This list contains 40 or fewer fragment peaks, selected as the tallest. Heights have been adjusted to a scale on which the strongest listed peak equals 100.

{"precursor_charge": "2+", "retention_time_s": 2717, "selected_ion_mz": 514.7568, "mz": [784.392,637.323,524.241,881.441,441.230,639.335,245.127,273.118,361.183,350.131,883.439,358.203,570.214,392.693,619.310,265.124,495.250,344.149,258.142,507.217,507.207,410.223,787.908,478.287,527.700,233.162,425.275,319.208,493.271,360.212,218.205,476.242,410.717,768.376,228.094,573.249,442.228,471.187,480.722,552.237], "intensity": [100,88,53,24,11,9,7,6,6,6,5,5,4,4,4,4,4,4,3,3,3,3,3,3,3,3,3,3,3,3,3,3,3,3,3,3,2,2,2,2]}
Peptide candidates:
- FPFLYADR, probability 99%
Modifications: none
Theoretical neutral mass: 1027.5127 Da
Precursor mass error: -13.3 ppm
Explained intensity: 78%
Cleavages seen: 5 of 7
Measured neutral mass: 1027.499 Da
Peptide ends: one end was not made by the enzyme
Ion assignments: 245.127 -> b2, 273.118 -> y2-NH3, 344.149 -> y3-NH3, 350.131 -> internal-YAD, 361.183 -> y3, 392.693 -> y6^2, 441.230 -> y7^2, 507.217 -> y4-NH3, 524.241 -> y4, 619.310 -> y5-H2O, 637.323 -> y5, 784.392 -> y6, 881.441 -> y7

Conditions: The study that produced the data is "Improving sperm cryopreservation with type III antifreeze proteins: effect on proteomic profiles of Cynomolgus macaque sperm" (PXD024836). Experimental condition: organism: Macaca fascicularis; material: sperm. Protease: trypsin. Analysis was carried out on timsTOF Pro.